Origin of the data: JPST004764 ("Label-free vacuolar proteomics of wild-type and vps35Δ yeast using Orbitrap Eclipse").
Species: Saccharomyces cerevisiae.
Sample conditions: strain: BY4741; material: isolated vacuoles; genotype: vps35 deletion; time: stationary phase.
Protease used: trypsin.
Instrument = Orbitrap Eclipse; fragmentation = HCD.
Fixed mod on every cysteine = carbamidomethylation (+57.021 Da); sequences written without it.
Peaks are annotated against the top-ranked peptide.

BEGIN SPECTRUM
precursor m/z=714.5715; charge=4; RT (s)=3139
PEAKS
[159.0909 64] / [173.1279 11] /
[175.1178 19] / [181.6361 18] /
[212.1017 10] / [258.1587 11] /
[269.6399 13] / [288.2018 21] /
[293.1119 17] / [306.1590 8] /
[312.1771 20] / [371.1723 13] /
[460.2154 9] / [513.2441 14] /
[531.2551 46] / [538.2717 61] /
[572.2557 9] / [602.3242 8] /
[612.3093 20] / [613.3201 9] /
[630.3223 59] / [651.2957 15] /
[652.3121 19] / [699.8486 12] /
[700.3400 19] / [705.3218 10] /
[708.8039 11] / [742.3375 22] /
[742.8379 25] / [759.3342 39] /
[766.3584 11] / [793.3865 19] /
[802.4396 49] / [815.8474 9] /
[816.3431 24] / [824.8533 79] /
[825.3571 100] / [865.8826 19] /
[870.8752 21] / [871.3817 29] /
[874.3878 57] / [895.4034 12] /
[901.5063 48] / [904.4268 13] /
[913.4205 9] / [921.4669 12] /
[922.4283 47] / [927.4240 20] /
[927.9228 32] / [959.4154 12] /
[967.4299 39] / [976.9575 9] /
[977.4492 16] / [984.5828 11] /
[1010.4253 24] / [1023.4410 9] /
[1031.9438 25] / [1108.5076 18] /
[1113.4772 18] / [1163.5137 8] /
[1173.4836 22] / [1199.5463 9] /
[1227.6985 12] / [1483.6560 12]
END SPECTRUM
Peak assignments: 159.0909 imm(W) | 175.1178 y1 | 212.1017 b3 | 269.6399 y4^2 | 293.1119 int YE | 312.1771 y2 | 460.2154 b5 | 513.2441 b6-H2O | 531.2551 b6 | 538.2717 y4 | 602.3242 a7 | 612.3093 b7-H2O | 630.3223 b7 | 651.2957 y10^2 | 652.3121 y5 | 708.8039 y11^2 | 759.3342 y12^2 | 766.3584 y6 | 793.3865 b8 | 815.8474 y13-H2O^2 | 816.3431 y13-NH3^2 | 824.8533 y13^2 | 825.3571 y13^2+i | 874.3878 y14^2 | 895.4034 y7 | 922.4283 b9 | 967.4299 y15^2 | 1010.4253 y8 | 1023.4410 y16-NH3^2 | 1031.9438 y16^2 | 1108.5076 b10 | 1113.4772 y17^2 | 1173.4836 y9
Peptide: PGGTFAVYEWVMTDKYDENNPEHR
Chance of being right: 99%
Modifications: none
Chemical formula: C127H179N33O41S
Theoretical neutral mass: 2854.2657 Da
Precursor mass error: -3.1 ppm
Explained intensity: 65%
Bonds covered: 19 of 23
Protein: Sterol 24-C-methyltransferase ERG6 (ERG6, P25087)
Species: Saccharomyces cerevisiae